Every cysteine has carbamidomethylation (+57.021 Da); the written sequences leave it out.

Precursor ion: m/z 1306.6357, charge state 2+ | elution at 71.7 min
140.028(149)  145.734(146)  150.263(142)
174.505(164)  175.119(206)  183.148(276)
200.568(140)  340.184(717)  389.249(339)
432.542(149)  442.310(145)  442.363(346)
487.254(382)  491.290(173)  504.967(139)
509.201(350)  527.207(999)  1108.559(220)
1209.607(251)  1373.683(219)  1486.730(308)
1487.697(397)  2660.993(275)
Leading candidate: [Gln->pyro-Glu]-QAENTPIEFINYTGPHAEIDTLR
Reliability: 90%
Lower-ranked matches: -
Modified residues: cyclisation to pyroglutamate on the N-terminus
Molecular formula: C116H174N30O39
Share of listed intensity explained: 63%
Bonds covered: 6 of 22
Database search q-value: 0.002
Protein: P83100 family protein (HMPREF9195_00864, A0AA87NV34)
Location: 30-52
Observed mass: 2611.257 Da
What each peak is:
175.12: y1
389.25: y3
1108.56: y10
1209.61: y11
1486.73: y13
527.21: b5
487.25: y4-NH3
509.20: b5-H2O
1487.70: b13-NH3
340.18: int PIE

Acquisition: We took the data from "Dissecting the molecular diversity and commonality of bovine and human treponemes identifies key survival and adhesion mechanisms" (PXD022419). Sample details: material: cell pellet. Proteins were subjected to digestion with trypsin. Instrument: Q Exactive.